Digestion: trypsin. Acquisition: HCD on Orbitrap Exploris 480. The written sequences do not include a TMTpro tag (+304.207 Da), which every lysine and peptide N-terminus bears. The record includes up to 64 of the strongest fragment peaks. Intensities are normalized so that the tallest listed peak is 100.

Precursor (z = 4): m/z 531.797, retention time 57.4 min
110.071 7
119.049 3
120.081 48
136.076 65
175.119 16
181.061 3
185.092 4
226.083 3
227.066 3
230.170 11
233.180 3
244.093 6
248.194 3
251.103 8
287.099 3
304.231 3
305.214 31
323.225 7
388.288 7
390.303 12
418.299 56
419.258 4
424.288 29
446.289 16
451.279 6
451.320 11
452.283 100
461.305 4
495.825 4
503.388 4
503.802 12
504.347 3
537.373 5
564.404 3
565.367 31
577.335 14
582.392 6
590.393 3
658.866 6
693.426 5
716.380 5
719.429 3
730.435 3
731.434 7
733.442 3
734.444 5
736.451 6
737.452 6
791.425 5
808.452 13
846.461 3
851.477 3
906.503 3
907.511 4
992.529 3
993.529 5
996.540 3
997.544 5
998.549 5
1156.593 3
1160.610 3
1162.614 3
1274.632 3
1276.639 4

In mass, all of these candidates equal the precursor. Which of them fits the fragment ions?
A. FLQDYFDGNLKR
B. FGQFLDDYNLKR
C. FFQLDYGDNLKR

FLQDYFDGNLKR, choice A. The b and y ion matches total 10 for A, 3 for B and 3 for C.

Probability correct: 99%
What each peak is:
b1+ 452.28
Imm-Y 136.08
Imm-F 120.08
tag ion 305.21
b2+ 565.37
a1+ 424.29
y5++ 446.29
y1+ 175.12
y7++ 577.34
b4+ 808.45
y6++ 503.80
y8++ 658.87
int QD 244.09
a2+ 537.37
b3+ 693.43
y9++ 716.38
b4-NH3+ 791.43
y2-NH3+ 590.39
int DGN 287.10